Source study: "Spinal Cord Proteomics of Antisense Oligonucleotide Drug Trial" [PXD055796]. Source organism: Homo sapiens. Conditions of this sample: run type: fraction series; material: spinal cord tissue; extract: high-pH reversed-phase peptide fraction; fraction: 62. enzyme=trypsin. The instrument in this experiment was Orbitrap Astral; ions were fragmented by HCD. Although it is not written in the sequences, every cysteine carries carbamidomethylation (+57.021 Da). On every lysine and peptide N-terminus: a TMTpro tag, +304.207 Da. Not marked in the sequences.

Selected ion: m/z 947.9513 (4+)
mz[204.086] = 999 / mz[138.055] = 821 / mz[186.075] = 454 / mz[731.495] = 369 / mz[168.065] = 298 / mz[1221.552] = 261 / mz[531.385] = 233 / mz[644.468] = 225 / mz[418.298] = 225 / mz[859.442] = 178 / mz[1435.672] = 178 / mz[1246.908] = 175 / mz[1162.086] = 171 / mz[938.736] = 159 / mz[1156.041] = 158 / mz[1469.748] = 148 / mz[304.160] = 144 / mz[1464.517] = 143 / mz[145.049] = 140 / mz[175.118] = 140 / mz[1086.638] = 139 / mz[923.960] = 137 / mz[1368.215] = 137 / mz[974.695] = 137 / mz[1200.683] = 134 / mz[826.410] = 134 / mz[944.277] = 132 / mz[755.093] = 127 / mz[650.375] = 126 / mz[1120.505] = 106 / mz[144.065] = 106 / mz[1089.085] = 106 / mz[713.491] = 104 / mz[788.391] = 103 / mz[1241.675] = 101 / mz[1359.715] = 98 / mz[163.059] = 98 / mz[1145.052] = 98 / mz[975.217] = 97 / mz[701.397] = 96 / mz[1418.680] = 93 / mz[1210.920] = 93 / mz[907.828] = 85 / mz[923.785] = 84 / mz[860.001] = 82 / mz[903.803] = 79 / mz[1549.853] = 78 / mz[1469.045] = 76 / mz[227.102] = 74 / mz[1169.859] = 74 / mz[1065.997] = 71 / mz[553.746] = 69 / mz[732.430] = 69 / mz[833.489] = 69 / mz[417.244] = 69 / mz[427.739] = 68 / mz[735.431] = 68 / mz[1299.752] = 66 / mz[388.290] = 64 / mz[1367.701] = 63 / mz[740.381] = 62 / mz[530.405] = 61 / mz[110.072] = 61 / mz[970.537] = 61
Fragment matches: y1 175.118 | y2 304.160 | y3 417.244 | y6 788.391 | y7 859.442 | y9 1120.505 | y10 1221.552 | y12 1435.672 | b1 418.298 | b2 531.385 | b3 644.468 | b4 731.495 | b7 1086.638 | b8 1200.683 | b9 1299.752 | y12-17 1418.680 | b4-18 713.491 | HexNAc fragment oxonium 138.055 | HexNAc fragment oxonium 144.065 | HexNAc-2H2O oxonium 168.065 | HexNAc-H2O oxonium 186.075 | HexNAc oxonium 204.086 | Y3^4 826.410 | Y0^2 1367.701 | PE internal 227.102
Peptide: IIISPEEN(HexNAc2Hex4)VTLTCTAENQLER (0.90)
Modifications: an N-glycan of composition HexNAc2Hex4 on N8
Elemental formula: C150[13C]7H263N31[15N]2O71S
Error: -3.1 ppm
Organism: Homo sapiens
Measured neutral mass: 3787.776 Da